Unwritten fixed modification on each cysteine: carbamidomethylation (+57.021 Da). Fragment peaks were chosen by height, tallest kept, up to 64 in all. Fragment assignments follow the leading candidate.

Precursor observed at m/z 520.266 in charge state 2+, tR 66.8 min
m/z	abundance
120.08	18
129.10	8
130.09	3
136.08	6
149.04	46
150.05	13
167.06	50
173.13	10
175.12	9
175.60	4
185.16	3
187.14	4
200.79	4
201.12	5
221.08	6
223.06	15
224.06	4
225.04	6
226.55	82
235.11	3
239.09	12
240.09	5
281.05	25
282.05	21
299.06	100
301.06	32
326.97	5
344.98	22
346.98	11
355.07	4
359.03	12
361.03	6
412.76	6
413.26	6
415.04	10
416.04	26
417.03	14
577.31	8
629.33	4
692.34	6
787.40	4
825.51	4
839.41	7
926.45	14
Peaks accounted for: 175.12 -> y1 +R | 577.31 -> y5 | 692.34 -> y6 +D | 839.41 -> y7 +F | 926.45 -> y8 +S | 201.12 -> b2 +LS | 173.13 -> a2 | 120.08 -> Imm-F
Proposed sequence: LSFDMSLAR
Reliability: probable, 90%
PTMs: none; Matched intensity: 12%; Bonds covered: 5 of 8; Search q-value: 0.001; Observed mass: 1038.517 Da

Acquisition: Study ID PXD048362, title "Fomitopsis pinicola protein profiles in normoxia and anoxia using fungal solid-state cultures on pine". The sample was taken from Fomitopsis pinicola. The protein sample was treated with trypsin for digestion. MS instrument: Orbitrap Exploris 480.